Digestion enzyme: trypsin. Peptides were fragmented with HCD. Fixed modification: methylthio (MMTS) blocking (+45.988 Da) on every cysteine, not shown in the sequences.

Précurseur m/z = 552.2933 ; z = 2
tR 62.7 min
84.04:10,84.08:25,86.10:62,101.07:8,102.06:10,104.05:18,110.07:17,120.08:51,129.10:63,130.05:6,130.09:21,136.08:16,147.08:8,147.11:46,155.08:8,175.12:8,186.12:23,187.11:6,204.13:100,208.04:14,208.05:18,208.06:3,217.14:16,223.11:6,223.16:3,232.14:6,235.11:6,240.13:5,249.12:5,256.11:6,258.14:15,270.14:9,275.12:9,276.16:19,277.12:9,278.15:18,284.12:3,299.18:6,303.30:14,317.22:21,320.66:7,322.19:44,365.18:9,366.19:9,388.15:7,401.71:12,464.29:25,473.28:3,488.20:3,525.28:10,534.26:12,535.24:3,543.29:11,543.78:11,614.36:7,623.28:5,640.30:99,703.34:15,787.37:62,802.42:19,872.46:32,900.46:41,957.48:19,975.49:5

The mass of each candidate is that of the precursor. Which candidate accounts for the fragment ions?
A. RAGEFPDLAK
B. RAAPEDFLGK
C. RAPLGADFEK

B; RAAPEDFLGK. Matches among the b and y ions: 2 for A, 11 for B and 3 for C.

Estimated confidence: firm, 99%
Labelled peaks: [(147.11, "y1+"), (204.13, "y2+"), (317.22, "y3+"), (464.29, "y4+"), (299.18, "b3+"), (525.28, "b5+"), (640.30, "b6+"), (320.66, "b6++"), (787.37, "b7+"), (900.46, "b8+"), (957.48, "b9+"), (129.10, "y1-H2O+"), (130.09, "y1-NH3+"), (186.12, "y2-H2O+"), (187.11, "y2-NH3+"), (623.28, "b6-NH3+"), (872.46, "a8+"), (543.29, "prec-H2O++"), (543.78, "prec-NH3++"), (240.13, "int. AAP"), (84.04, "Imm-E-H2O"), (84.08, "Imm-K-NH3"), (86.10, "Imm-L/I"), (102.06, "Imm-E"), (120.08, "Imm-F")]